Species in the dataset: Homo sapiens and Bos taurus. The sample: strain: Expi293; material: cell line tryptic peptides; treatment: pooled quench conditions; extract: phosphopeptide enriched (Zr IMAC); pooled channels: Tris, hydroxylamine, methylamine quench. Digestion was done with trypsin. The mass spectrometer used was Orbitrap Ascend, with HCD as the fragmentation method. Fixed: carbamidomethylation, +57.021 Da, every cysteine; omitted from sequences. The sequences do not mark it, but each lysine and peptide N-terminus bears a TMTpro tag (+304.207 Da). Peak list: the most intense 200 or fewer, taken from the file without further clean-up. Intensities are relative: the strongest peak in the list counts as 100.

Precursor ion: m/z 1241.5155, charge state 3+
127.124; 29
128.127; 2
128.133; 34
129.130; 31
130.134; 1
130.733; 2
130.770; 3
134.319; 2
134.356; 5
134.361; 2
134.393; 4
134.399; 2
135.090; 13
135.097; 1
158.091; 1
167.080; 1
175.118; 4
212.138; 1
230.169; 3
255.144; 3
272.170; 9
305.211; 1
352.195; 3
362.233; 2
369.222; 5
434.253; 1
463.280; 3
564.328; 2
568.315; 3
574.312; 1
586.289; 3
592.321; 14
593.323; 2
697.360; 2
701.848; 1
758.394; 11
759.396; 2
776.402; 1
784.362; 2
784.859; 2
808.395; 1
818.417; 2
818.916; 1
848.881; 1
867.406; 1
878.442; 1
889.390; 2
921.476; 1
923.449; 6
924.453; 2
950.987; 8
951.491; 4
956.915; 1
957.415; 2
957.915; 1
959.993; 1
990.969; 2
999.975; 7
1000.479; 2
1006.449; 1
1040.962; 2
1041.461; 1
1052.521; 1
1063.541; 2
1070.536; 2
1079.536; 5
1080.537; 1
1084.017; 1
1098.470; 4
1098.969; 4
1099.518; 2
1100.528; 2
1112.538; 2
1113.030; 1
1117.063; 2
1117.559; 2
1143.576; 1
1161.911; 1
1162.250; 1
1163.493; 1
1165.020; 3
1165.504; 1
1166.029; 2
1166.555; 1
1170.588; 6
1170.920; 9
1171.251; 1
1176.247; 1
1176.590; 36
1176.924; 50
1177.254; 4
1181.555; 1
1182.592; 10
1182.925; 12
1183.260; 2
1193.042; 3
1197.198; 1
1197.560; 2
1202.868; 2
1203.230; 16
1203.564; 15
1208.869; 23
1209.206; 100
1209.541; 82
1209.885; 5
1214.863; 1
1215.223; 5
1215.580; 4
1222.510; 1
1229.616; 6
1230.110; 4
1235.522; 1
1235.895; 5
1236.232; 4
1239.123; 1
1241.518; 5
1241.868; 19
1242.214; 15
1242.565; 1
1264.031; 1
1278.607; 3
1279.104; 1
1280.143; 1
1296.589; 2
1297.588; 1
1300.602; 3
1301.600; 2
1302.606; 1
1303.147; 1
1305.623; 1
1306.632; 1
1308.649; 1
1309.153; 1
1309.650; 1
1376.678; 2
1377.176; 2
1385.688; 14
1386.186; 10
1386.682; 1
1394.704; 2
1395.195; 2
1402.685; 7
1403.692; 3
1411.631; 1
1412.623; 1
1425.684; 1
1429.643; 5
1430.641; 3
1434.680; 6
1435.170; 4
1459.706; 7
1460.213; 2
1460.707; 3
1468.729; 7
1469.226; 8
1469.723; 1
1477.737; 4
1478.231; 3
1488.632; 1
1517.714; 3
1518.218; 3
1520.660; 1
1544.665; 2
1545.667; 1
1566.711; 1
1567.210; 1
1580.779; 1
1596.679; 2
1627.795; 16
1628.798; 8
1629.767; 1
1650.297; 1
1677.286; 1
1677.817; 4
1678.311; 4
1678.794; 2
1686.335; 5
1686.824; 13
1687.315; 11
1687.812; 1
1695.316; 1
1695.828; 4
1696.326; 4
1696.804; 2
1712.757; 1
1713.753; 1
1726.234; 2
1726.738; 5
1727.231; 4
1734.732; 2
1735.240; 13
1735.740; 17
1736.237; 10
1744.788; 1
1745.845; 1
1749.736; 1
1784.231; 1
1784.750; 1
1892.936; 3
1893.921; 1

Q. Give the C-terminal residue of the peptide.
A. Arginine [R].

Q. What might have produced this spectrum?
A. ESESALMEDRDESEVS[Phospho]DEGGSPISSEGQEPR (98%)

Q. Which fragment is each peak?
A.
127.124: reporter ion
128.127: reporter ion
128.133: reporter ion
129.130: reporter ion
130.134: reporter ion
158.091: y1-NH3
175.118: y1
255.144: y2-NH3
272.170: y2
305.211: tag ion
434.253: b1
586.289: y5
784.362: b11++
784.859: b11++ isotope
808.395: b5
848.881: b12++
889.390: y8
921.476: b6
956.915: b14++
957.415: b14++ isotope
957.915: b14++ 2nd isotope
1006.449: b15++
1040.962: b16-H3PO4++
1041.461: b16-H3PO4++ isotope
1052.521: b7
1098.470: b17-H3PO4++
1098.969: b17-H3PO4++ isotope
1099.518: y10
1100.528: y10 isotope
1181.555: b8
1208.869: precursor-H3PO4+++
1222.510: y23-H3PO4++
1235.522: precursor-H2O+++
1241.518: precursor+++
1296.589: b9
1297.588: b9 isotope
1300.602: y13
1301.600: y13 isotope
1302.606: y13 2nd isotope
1411.631: y14-H2O
1412.623: y14-H2O isotope
1429.643: y14
1430.641: y14 isotope
1434.680: b10-H2O
1544.665: y15
1545.667: y15 isotope
1712.757: y17-H3PO4
1713.753: y17-H3PO4 isotope